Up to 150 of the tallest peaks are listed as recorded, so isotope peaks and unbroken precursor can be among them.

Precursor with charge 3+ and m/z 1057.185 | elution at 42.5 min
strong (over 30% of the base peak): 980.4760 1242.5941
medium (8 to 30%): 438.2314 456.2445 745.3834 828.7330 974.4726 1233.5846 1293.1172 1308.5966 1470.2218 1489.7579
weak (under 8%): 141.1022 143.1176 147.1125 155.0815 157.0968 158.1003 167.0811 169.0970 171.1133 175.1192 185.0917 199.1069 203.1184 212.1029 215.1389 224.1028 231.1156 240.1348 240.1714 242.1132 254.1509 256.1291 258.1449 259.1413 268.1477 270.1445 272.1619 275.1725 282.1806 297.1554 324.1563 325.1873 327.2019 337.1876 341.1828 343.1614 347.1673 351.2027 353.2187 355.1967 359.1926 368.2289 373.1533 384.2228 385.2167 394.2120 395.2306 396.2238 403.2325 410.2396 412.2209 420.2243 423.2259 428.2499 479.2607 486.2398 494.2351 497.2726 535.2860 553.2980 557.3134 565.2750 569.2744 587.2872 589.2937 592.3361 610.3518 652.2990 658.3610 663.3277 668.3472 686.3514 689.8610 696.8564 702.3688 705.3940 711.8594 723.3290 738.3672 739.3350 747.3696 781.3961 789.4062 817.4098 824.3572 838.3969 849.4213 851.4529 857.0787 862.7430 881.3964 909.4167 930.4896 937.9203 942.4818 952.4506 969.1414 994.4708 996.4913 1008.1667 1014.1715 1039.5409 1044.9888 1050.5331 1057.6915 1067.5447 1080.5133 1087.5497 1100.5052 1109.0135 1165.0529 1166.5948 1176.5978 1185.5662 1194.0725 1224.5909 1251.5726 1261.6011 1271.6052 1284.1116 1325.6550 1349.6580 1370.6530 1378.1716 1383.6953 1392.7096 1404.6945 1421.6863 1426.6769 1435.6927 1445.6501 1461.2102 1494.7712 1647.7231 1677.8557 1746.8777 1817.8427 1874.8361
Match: MVPSGLTPGIQTLGGLSDHGGNQNVSSAFGDR
Confidence: near certain, 99%
Modifications: none; Molecular formula: C133H213N41O47S; Calculated mass: 3168.5258 Da; Explained intensity: 73%; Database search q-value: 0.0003; Measured neutral mass: 3168.533 Da; Residues whose order the peaks leave open: M1-V2, G9-I10, G15-L16, S17-D18, G21-N22, G30-D31
What each peak is:
- internal GL-CO, 143.12
- internal PG, 155.08
- internal PS-CO, 157.10
- internal PS-H2O, 167.08
- internal GL, 171.11
- y1, 175.12
- internal PS, 185.09
- internal TP, 199.11
- a2, 203.12
- internal LT, 215.14
- internal PSG-H2O, 224.10
- b2, 231.12
- internal SGL-H2O, 240.13
- internal PSG, 242.11
- internal GLT-H2O, 254.15
- internal TPG, 256.13
- internal SGL, 258.14
- internal GLT, 272.16
- internal VPSG, 341.18
- y3, 347.17
- internal PSGL, 355.20
- internal SGLT, 359.19
- internal PGIQ, 396.22
- internal PSGLT, 456.24
- y4, 494.24
- internal PGIQT, 497.27
- internal PSGLTP, 553.30
- y5, 565.28
- internal PGIQTL, 610.35
- y6, 652.30
- a7, 658.36
- b7-H2O, 668.35
- b7, 686.35
- y14^2+, 723.33
- y7, 739.34
- y16^2+, 824.36
- y8, 838.40
- y18^2+, 909.42
- y19^2+, 937.92
- y9, 952.45
- y30^3+, 980.48
- y20^2+, 994.47
- y21^2+, 1044.99
- y10, 1080.51
- y22-NH3^2+, 1100.51
- y22^2+, 1109.01
- y24-NH3^2+, 1185.57
- y24^2+, 1194.07
- y25-H2O^2+, 1233.58
- y25^2+, 1242.59
- y12, 1251.57
- y26-H2O^2+, 1284.11
- y26^2+, 1293.12
- y13, 1308.60
- y27^2+, 1349.66
- y28^2+, 1378.17
- b15-NH3, 1392.71
- y29^2+, 1421.69
- y14, 1445.65
- y30-H2O^2+, 1461.21
- y30^2+, 1470.22
- y16, 1647.72
- y19, 1874.84

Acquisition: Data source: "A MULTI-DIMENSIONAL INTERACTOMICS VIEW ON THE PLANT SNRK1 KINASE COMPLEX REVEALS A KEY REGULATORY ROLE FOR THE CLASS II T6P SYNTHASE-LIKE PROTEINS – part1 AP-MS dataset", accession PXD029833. Sample: Arabidopsis thaliana. The protease here was trypsin.